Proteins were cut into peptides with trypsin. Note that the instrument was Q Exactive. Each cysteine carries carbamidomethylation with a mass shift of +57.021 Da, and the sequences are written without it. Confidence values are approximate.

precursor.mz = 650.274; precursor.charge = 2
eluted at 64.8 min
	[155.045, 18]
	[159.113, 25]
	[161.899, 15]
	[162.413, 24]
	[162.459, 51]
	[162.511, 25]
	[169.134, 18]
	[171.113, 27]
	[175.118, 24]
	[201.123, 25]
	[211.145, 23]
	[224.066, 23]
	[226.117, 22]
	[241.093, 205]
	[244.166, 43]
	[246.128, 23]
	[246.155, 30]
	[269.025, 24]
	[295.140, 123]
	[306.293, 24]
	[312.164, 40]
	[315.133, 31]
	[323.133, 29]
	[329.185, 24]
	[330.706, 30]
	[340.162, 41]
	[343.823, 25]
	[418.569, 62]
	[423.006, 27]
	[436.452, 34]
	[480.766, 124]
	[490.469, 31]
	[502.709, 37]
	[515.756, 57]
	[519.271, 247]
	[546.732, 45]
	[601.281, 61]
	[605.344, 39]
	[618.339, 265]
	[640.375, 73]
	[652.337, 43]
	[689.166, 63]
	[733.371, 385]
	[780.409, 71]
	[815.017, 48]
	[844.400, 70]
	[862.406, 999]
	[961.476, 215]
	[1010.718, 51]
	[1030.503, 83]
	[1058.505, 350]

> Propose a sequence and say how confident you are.
GNS(+79.97)VEDVCLRA 99%

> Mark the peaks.
155.045  b2-NH3
241.093  b3-H3PO4
246.155  y2
340.162  b4-H3PO4
515.756  y9-H3PO4(2+)
519.271  y4
601.281  parent-H3PO4(2+)
618.339  y5
733.371  y6
844.400  y7-H2O
862.406  y7
961.476  y8
1030.503  y9-H3PO4

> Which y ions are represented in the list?
y2, y4, y5, y6, y7 and y8.

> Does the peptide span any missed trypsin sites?
1, namely after R10.

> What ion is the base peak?
It is y7 at m/z 862.406: the last 7 residues (EDVCLRA), charge 1+.